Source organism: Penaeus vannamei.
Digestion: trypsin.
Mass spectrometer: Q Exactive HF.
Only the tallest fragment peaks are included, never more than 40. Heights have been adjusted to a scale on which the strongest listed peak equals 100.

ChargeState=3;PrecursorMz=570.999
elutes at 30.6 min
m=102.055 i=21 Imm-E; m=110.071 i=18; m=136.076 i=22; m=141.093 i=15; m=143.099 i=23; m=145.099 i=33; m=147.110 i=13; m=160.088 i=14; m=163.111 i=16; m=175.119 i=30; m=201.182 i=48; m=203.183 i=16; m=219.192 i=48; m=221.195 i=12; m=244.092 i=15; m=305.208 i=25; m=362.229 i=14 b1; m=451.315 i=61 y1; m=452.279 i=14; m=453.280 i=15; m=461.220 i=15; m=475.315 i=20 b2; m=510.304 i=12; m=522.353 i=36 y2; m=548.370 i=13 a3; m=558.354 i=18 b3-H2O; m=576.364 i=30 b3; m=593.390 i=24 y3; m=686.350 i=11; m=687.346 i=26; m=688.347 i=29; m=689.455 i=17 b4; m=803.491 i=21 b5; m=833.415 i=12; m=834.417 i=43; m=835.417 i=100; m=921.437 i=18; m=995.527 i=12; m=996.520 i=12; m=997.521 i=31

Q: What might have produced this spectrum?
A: [+304.2054]-GLTINEGEAAK[+304.2054] (confidence 99%)

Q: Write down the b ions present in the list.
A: b1, b2, b3, b4 and b5.

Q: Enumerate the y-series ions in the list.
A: y1, y2 and y3.

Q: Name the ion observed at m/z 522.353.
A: The annotation at m/z 522.353 is y2, which stands for the last 2 residues (AK), charge 1+.